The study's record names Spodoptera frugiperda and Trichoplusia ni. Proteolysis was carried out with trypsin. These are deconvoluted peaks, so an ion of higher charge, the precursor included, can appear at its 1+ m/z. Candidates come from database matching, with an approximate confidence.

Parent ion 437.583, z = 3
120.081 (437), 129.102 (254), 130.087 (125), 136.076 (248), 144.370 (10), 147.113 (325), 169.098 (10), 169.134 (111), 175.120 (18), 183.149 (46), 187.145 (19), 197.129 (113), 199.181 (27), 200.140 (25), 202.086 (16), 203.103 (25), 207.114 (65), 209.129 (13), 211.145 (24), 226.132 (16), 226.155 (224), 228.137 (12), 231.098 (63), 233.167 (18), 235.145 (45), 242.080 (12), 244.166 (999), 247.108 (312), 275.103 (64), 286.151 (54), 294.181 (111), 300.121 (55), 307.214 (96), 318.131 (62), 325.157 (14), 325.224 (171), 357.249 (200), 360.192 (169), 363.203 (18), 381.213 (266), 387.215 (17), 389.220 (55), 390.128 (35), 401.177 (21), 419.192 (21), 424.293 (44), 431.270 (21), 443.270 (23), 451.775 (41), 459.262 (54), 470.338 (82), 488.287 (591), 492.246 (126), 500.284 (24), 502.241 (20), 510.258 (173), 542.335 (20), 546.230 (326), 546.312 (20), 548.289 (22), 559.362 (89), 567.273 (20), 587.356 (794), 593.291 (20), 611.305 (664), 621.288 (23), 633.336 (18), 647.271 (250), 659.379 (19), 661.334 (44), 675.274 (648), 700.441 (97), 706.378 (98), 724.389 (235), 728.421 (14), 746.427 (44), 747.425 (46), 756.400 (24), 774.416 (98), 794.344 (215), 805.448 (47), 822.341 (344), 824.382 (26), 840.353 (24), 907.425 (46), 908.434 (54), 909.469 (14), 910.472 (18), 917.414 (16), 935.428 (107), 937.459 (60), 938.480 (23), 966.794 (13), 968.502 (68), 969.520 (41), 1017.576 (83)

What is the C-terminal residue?
The residue is lysine (K).

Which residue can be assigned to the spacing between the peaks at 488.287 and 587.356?
That is a gap of 99.069, so it matches valine (V) (residue mass 99.068).

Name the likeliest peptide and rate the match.
KPVYVLTESFK (very strong, 99%)

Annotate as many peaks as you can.
mz,ion
120.081,immonium F
129.102,y1-H2O
130.087,y1-NH3
136.076,immonium Y
147.113,y1
169.134,internal-PV-CO
197.129,internal-PV
203.103,internal-TE-CO
209.129,b2-NH3
226.155,b2
231.098,internal-TE
294.181,y2
300.121,internal-TES-H2O
307.214,b3-H2O
318.131,internal-TES
325.224,b3
360.192,internal-PVY
363.203,y3-H2O
381.213,y3
459.262,internal-PVYV
488.287,b4
492.246,y4-H2O
500.284,b9-H2O++
510.258,y4
559.362,a5
587.356,b5
593.291,y5-H2O
611.305,y5
700.441,b6
706.378,y6-H2O
724.389,y6
805.448,y7-H2O
968.502,y8-H2O

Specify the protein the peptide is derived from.
Translation initiation factor eIF2B subunit alpha (LOC113492631, A0A7E5VCI0, Trichoplusia ni), residues 225 to 235.

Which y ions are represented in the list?
y1, y2, y3, y4, y5 and y6.